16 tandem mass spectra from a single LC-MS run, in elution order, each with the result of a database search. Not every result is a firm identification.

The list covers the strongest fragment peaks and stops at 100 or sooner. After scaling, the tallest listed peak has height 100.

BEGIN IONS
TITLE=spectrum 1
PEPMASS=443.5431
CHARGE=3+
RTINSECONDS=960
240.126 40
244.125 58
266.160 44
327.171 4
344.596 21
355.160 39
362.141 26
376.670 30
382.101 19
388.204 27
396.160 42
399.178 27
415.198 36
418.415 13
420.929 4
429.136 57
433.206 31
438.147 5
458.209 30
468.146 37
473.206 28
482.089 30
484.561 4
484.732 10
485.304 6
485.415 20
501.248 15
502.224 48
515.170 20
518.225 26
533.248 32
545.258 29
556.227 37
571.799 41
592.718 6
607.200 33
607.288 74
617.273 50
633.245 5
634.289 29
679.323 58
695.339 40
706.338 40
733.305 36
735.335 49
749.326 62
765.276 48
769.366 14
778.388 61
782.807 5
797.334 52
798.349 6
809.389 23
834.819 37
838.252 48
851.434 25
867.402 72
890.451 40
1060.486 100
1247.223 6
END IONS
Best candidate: FDKENYVEER [good]
Monoisotopic mass: 1327.6044 Da
Backbone bonds with an ion: 4 of 9
Measured neutral mass: 1327.607 Da
Assignments: {"b6^2+": 399.178, "y3-H2O": 415.198, "y3": 433.206, "b4-H2O": 502.224, "b5": 634.289, "y5": 695.339, "b6": 797.334, "y6": 809.389}

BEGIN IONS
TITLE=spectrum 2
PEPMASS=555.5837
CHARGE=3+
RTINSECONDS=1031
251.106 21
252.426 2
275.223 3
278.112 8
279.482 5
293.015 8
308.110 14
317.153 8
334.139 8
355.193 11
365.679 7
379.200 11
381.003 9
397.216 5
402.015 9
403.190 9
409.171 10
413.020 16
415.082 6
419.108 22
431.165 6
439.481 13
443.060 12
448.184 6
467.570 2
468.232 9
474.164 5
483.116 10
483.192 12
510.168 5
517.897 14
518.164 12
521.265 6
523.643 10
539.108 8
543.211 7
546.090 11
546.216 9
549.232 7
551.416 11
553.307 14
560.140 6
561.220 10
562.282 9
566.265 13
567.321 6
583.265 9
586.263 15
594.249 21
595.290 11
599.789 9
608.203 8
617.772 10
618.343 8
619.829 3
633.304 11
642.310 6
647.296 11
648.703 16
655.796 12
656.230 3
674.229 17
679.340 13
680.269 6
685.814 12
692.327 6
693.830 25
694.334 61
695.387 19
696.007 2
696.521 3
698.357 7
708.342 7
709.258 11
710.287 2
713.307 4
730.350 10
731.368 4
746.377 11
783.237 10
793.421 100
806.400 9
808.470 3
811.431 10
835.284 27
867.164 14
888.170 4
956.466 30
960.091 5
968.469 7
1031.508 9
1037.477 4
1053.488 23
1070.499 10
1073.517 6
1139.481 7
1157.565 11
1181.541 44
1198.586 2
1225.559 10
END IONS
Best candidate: DYSTQNYPEYEKK [firm]
Monoisotopic mass: 1663.7366 Da
Backbone bonds with an ion: 6 of 12
Measured neutral mass: 1663.729 Da
Assignments: {"a2": 251.106, "y6^2+": 397.216, "y4": 567.321, "y9^2+": 599.789, "y5-NH3": 679.340, "y11^2+": 693.830, "y6": 793.421, "y7": 956.466, "y8-NH3": 1053.488, "y8": 1070.499, "y9-NH3": 1181.541, "y9": 1198.586}

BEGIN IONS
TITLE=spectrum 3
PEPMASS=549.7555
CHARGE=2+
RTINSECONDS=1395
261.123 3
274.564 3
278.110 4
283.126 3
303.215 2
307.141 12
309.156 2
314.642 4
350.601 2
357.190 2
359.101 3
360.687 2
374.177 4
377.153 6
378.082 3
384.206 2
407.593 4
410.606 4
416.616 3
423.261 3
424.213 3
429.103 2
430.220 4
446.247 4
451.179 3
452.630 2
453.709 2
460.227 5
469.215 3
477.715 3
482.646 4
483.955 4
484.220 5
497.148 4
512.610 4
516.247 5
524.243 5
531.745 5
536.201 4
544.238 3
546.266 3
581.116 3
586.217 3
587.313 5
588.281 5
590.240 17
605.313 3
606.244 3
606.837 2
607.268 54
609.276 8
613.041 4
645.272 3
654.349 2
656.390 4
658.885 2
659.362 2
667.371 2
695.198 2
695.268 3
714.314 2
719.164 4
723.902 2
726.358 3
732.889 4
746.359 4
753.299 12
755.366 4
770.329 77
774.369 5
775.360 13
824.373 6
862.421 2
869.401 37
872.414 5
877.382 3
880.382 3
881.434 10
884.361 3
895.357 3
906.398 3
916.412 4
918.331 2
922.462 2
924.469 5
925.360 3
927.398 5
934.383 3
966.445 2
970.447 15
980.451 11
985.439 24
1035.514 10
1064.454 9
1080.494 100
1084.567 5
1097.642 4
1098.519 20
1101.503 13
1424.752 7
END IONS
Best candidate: QTVYNWC(cam)K [firm]
Monoisotopic mass: 1097.4964 Da
Backbone bonds with an ion: 5 of 7
Measured neutral mass: 1097.496 Da
Assignments: {"y2": 307.141, "y5-NH3^2+": 377.153, "b5-H2O": 588.281, "y4-NH3": 590.240, "y4": 607.268, "y5-NH3": 753.299, "y5": 770.329, "b6-H2O": 774.369, "y6": 869.401, "b7-H2O": 934.383, "y7": 970.447}

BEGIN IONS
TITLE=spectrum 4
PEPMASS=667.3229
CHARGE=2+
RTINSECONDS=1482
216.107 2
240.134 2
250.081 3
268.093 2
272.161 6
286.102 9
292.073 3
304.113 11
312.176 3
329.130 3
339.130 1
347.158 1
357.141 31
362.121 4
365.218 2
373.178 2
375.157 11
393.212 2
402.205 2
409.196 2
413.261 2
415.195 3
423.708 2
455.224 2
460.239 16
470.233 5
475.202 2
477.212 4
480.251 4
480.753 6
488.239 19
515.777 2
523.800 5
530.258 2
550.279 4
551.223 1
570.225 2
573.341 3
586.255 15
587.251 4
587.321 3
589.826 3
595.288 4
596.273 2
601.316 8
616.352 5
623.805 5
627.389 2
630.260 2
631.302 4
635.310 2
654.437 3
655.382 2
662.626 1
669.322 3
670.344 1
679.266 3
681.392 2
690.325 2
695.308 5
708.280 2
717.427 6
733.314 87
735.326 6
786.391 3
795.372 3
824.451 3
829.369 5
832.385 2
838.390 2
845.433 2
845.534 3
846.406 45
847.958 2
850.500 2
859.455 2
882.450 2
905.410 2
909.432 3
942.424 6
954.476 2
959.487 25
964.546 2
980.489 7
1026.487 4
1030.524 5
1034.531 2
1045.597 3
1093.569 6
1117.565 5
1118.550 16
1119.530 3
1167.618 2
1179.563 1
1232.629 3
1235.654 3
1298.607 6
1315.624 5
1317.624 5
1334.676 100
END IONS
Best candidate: SESAIIFC(cam)NHR [firm]
Monoisotopic mass: 1332.6245 Da
Backbone bonds with an ion: 8 of 10
Measured neutral mass: 1332.631 Da
Assignments: {"int. SAI": 272.161, "b3-H2O": 286.102, "b3": 304.113, "y2": 312.176, "a4": 347.158, "b4-H2O": 357.141, "b4": 375.157, "y3-NH3": 409.196, "y6-NH3^2+": 415.195, "y6^2+": 423.708, "a5": 460.239, "b5-H2O": 470.233, "y7^2+": 480.251, "b5": 488.239, "y9-H2O^2+": 550.279, "y4": 586.255, "b6": 601.316, "y10^2+": 623.805, "y5": 733.314, "y6-NH3": 829.369, "y6": 846.406, "y7": 959.487, "y8": 1030.524, "y9": 1117.565}

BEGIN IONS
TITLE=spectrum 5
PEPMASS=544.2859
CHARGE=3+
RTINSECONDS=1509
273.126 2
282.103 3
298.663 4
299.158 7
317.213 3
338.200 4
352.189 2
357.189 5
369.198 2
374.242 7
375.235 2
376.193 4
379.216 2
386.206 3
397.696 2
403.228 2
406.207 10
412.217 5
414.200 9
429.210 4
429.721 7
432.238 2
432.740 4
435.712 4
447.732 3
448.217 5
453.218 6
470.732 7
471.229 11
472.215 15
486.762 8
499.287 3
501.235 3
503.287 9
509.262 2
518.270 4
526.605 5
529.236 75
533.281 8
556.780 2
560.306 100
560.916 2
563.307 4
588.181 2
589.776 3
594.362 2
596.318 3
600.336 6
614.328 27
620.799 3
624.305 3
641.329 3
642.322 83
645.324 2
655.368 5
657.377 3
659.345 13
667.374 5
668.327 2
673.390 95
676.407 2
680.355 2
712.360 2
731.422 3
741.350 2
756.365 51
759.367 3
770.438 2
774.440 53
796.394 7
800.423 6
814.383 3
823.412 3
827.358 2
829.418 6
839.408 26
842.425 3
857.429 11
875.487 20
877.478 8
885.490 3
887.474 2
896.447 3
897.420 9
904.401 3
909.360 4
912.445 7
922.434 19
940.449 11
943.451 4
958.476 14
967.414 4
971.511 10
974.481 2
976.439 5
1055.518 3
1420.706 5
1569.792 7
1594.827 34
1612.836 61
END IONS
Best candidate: RAEDGLNTTIGEGGIK [firm]
Monoisotopic mass: 1629.8322 Da
Backbone bonds with an ion: 10 of 15
Measured neutral mass: 1629.836 Da
Assignments: {"b3": 357.189, "y4": 374.242, "int. GLNT": 386.206, "b8^2+": 429.210, "b9-H2O^2+": 470.732, "b4": 472.215, "y10-NH3^2+": 486.762, "y5": 503.287, "b5": 529.236, "y6": 560.306, "a6": 614.328, "b12-NH3^2+": 620.799, "b6-H2O": 624.305, "b6": 642.322, "y7": 673.390, "b7": 756.365, "y8": 774.440, "b8-H2O": 839.408, "y9": 875.487, "b9-H2O": 940.449, "y10-H2O": 971.511}

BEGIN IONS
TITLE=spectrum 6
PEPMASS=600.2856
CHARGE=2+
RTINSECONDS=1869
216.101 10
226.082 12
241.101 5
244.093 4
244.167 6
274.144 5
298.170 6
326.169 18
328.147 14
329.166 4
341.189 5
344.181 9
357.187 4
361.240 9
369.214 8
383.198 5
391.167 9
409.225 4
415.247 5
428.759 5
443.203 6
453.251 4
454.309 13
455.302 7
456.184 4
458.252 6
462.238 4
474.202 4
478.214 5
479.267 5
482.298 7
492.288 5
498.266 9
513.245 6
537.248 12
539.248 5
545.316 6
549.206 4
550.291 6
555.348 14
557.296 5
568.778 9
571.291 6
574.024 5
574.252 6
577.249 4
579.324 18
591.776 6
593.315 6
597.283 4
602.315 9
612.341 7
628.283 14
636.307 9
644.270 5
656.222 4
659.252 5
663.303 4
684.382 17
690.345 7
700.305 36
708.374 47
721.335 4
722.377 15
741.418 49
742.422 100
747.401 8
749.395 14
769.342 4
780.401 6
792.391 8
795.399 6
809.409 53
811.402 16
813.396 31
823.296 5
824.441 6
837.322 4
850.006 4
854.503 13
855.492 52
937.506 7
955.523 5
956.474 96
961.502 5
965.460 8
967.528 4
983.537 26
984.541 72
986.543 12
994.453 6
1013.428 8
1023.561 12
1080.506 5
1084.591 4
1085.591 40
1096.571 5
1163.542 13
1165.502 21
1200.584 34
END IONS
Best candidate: NEFTESMTLK [firm]
Monoisotopic mass: 1198.5540 Da
Backbone bonds with an ion: 5 of 9
Measured neutral mass: 1198.557 Da
Assignments: {"a2": 216.101, "b2-H2O": 226.082, "b2": 244.093, "y3": 361.240, "b3": 391.167, "b4-H2O": 474.202, "y4": 492.288, "y5": 579.324, "prec-NH3^2+": 591.776, "y6-H2O": 690.345, "y7-NH3": 792.391, "y7": 809.409, "y8": 956.474}
Probably mixed in: LTELGETPIPK (2+), giving y2 244.167, b3 344.181, y5 555.348, y7 741.418, y8 854.503, y9 983.537, y10 1084.591

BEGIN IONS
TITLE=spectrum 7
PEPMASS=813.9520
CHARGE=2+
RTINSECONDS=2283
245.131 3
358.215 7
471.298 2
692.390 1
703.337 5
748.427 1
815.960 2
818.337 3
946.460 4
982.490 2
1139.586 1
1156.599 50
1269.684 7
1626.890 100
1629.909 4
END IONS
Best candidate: MLIIPIKDGENIDR [good]
Monoisotopic mass: 1625.8811 Da
Backbone bonds with an ion: 6 of 13
Measured neutral mass: 1625.889 Da
Assignments: {"b2": 245.131, "b3": 358.215, "b4": 471.298, "y6": 703.337, "y13^2+": 748.427, "y8": 946.460, "y10-NH3": 1139.586, "y10": 1156.599, "y11": 1269.684, "prec": 1626.890}

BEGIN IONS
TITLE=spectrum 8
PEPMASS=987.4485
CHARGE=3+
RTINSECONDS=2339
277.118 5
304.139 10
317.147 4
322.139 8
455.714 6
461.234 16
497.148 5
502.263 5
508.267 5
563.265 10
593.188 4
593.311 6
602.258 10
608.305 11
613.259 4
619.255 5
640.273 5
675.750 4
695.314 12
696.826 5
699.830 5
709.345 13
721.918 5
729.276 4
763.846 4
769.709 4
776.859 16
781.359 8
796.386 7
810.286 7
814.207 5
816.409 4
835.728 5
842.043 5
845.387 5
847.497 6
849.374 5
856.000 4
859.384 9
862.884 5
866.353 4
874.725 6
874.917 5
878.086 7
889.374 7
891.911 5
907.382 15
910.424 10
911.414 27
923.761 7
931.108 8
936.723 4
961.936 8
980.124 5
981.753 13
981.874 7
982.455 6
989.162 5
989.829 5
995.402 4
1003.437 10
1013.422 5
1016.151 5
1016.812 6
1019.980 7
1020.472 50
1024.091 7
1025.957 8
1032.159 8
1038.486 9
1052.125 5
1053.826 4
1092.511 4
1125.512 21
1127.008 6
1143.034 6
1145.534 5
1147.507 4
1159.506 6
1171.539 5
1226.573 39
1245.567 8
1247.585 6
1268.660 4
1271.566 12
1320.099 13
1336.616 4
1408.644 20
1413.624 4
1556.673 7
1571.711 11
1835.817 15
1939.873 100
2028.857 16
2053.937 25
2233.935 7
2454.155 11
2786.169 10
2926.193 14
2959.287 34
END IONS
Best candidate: SSFPSNGTELPQYYYTSQNSTFDQAK [firm]
Monoisotopic mass: 2959.3148 Da
Backbone bonds with an ion: 15 of 25
Measured neutral mass: 2959.324 Da
Assignments: {"int. TSQ": 317.147, "b3": 322.139, "y8^2+": 455.714, "y4": 461.234, "int. LPQY": 502.263, "y10^2+": 563.265, "b6-H2O": 602.258, "y5": 608.305, "y12^2+": 695.314, "y6": 709.345, "y13^2+": 776.859, "y7": 796.386, "y14-H2O^2+": 849.374, "b9-H2O": 889.374, "b9": 907.382, "y8": 910.424, "y16-H2O^2+": 961.936, "prec-NH3^3+": 981.753, "b10-NH3": 1003.437, "b10": 1020.472, "y9": 1038.486, "y10": 1125.512, "y11": 1226.573, "b12": 1245.567, "y22^2+": 1271.566, "y23^2+": 1320.099, "b13": 1408.644, "b14": 1571.711, "b16": 1835.817, "y17": 2053.937, "b20-H2O": 2233.935}

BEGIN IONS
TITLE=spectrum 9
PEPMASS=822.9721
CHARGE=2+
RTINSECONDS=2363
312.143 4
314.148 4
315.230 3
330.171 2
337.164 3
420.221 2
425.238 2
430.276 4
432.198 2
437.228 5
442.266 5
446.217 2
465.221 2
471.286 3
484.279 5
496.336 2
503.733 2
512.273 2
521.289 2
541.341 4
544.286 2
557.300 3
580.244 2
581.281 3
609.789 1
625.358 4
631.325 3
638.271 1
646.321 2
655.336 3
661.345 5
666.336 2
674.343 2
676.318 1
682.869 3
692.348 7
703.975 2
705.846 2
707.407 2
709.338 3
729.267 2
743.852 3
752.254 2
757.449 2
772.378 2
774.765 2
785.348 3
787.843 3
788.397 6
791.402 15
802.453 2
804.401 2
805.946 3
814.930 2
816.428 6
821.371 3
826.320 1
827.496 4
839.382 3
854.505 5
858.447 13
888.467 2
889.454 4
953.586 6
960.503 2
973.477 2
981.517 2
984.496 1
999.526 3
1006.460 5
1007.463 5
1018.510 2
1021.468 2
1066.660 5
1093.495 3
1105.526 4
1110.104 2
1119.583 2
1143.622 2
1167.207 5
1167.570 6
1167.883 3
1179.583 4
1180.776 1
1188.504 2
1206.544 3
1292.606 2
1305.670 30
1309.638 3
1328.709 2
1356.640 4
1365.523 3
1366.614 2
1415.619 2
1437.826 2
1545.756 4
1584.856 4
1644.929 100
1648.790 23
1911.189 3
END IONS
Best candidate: AHQQNIVPVIDAALR [good]
Monoisotopic mass: 1643.9107 Da
Backbone bonds with an ion: 7 of 14
Measured neutral mass: 1643.930 Da
Assignments: {"b3": 337.164, "y4": 430.276, "a4": 437.228, "b4": 465.221, "b6-H2O": 674.343, "b6": 692.348, "y7": 757.449, "b7": 791.402, "y8": 854.505, "b8": 888.467, "y9": 953.586, "y10": 1066.660}

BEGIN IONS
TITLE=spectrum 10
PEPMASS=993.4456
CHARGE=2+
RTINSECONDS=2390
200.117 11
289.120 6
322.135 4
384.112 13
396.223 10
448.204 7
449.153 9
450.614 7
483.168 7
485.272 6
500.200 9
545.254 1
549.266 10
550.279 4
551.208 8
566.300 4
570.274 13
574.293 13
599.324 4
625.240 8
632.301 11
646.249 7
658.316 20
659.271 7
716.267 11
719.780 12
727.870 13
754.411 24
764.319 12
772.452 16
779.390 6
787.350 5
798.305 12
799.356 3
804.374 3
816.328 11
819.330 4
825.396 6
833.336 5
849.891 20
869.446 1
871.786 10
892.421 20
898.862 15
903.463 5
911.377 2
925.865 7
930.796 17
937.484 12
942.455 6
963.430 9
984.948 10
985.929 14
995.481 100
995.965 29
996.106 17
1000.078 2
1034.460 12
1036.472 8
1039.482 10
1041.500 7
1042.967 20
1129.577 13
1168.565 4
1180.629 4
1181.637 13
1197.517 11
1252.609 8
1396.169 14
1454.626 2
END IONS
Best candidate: SSNC(cam)VDAVNFYYGNTFK [good]
Monoisotopic mass: 1984.8625 Da
Backbone bonds with an ion: 7 of 16
Measured neutral mass: 1984.877 Da
Assignments: {"b3": 289.120, "b4": 449.153, "y5-NH3": 549.266, "y5": 566.300, "b7-H2O": 716.267, "b8-NH3": 816.328, "b8": 833.336, "y7": 892.421, "prec-NH3^2+": 984.948, "y8": 1039.482, "y10": 1252.609}

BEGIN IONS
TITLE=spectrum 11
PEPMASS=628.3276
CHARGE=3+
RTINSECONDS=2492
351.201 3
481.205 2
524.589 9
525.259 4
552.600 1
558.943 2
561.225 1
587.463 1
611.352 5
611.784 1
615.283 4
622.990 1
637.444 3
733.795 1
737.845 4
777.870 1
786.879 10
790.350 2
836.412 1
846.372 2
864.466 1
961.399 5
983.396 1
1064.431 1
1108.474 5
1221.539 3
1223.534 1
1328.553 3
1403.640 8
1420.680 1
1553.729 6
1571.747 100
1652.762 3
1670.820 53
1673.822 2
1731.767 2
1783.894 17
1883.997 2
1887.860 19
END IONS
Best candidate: VLVPANYDREDFIFGK [good]
Monoisotopic mass: 1881.9625 Da
Backbone bonds with an ion: 7 of 15
Measured neutral mass: 1881.961 Da
Assignments: {"y3": 351.201, "y13^3+": 524.589, "int. PANYD": 561.225, "y5": 611.352, "y12^2+": 737.845, "y13-NH3^2+": 777.870, "y11": 1403.640, "y13-H2O": 1553.729, "y13": 1571.747, "y14": 1670.820, "y15": 1783.894}

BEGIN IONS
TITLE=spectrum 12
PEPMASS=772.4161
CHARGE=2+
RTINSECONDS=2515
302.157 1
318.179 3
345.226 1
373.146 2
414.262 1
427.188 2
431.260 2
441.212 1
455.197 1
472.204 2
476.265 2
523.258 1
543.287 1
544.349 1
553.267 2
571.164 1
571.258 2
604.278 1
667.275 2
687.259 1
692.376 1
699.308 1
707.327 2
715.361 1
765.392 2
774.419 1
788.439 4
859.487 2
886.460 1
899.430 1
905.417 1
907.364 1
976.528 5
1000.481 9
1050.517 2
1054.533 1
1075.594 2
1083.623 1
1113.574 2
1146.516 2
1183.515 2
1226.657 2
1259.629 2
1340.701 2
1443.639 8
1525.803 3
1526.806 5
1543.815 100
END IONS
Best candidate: NQRPELFDILNGK [good]
Monoisotopic mass: 1542.8154 Da
Backbone bonds with an ion: 4 of 12
Measured neutral mass: 1542.818 Da
Assignments: {"y3": 318.179, "y4": 431.260, "y5": 544.349, "y7-H2O": 788.439, "b8": 1000.481, "b9": 1113.574, "b10": 1226.657, "b11": 1340.701}
Probably mixed in: GDDEGNVAAQLMGIR (2+), giving y3 345.226, y4 476.265, b7 687.259, y8 859.487

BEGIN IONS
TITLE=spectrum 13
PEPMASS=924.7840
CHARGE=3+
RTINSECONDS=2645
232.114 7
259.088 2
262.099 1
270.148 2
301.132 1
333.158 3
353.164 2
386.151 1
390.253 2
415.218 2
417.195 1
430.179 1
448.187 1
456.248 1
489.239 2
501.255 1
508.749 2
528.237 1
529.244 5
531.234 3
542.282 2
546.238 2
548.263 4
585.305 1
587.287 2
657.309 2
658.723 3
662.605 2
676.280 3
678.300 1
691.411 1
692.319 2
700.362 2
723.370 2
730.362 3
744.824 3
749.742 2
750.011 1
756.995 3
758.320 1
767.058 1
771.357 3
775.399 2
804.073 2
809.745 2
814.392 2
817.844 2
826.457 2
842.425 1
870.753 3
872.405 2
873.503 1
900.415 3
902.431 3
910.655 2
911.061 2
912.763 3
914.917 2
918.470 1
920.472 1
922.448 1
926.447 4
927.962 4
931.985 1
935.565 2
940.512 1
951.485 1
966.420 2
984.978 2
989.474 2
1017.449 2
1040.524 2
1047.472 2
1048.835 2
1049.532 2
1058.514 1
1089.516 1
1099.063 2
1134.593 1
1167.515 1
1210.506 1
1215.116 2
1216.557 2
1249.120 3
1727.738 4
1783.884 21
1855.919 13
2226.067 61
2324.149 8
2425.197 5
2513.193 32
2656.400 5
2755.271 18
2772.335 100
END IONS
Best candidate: C(cam)VSTVEELATGSFQETIDDTTVNKK [good]
Monoisotopic mass: 2771.3171 Da
Backbone bonds with an ion: 7 of 24
Measured neutral mass: 2771.330 Da
Assignments: {"a2": 232.114, "int. ELAT": 415.218, "b4-H2O": 430.179, "b4": 448.187, "b5-H2O": 529.244, "b8-H2O": 900.415, "y8": 920.472, "y17^2+": 927.962, "b9": 989.474, "y19-NH3^2+": 1040.524, "y10": 1134.593, "b12-H2O": 1216.557, "y16": 1783.884, "y20": 2226.067, "y23": 2513.193, "prec": 2772.335}

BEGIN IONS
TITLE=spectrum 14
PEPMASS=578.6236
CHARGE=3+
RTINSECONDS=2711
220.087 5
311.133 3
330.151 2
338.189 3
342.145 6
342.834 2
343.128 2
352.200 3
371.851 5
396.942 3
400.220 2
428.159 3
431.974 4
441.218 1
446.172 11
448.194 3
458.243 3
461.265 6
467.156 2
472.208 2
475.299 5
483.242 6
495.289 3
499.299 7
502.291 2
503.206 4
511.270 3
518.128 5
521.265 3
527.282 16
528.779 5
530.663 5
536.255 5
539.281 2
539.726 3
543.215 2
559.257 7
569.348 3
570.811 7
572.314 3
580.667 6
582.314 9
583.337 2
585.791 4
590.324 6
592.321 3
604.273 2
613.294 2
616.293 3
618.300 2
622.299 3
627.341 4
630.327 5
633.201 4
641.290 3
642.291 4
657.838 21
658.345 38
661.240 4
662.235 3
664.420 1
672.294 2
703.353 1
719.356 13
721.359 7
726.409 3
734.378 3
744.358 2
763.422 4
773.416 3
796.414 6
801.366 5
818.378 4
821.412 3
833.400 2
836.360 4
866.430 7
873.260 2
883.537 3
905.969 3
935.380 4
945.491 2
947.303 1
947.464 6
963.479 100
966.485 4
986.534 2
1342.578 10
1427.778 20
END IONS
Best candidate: LVAENMIPFEEINSK [good]
Monoisotopic mass: 1732.8706 Da
Backbone bonds with an ion: 6 of 14
Measured neutral mass: 1732.849 Da
Assignments: {"int. AENM": 446.172, "y4": 461.265, "b5": 527.282, "y5-H2O": 572.314, "y5": 590.324, "b6-NH3": 641.290, "y6": 719.356, "y7": 866.430, "y8": 963.479}

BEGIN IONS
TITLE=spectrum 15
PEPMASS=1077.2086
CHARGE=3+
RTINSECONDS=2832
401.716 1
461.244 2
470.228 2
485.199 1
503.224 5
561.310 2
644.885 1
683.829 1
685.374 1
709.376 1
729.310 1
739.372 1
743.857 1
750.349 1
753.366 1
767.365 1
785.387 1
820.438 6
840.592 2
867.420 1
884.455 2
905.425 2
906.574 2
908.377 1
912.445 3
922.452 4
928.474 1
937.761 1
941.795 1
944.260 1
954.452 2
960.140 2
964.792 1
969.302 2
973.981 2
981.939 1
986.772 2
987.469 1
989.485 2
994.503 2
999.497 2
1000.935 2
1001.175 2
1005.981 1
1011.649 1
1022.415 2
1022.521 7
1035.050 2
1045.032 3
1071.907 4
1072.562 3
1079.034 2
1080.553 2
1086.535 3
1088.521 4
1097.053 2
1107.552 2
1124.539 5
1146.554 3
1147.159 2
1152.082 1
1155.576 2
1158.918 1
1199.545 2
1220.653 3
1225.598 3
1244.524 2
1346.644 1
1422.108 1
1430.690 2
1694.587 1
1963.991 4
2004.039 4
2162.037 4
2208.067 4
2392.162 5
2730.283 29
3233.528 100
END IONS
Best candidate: YFVNVNNAGFVPNTSGNTIVVTTPGTYQVR [tentative]
Measured neutral mass: 3228.604 Da
Assignments: {"y7-H2O^2+": 401.716, "y8^2+": 461.244, "y10^2+": 561.310, "y13-NH3^2+": 709.376, "y7": 820.438, "b8-NH3": 905.425, "b8": 922.452, "y19-NH3^2+": 994.503, "y9": 1022.521, "y11": 1220.653, "b11": 1225.598, "b21": 2208.067, "b23-H2O": 2392.162}

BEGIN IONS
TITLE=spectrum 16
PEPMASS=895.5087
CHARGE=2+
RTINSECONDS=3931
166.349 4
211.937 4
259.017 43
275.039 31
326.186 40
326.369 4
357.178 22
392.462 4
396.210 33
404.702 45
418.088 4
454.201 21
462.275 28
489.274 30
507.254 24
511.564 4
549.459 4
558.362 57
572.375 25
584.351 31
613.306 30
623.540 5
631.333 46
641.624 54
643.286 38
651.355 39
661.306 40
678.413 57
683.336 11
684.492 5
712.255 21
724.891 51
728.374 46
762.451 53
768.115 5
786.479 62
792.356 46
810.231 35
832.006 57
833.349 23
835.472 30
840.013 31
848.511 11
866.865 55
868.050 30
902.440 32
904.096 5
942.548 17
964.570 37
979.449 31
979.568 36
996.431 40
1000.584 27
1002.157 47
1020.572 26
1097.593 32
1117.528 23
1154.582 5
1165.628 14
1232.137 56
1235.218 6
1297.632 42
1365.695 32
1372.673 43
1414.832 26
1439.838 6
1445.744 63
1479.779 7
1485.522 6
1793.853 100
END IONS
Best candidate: DFILQDPLGISFIALK [good]
Monoisotopic mass: 1789.0026 Da
Backbone bonds with an ion: 4 of 15
Measured neutral mass: 1789.003 Da
Assignments: {"b4": 489.274, "y6": 678.413, "y8": 848.511, "y13": 1414.832}

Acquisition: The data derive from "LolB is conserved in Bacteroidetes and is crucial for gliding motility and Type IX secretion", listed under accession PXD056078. The sample originates from Flavobacterium johnsoniae. The protease here was trypsin. Instrument: timsTOF Pro.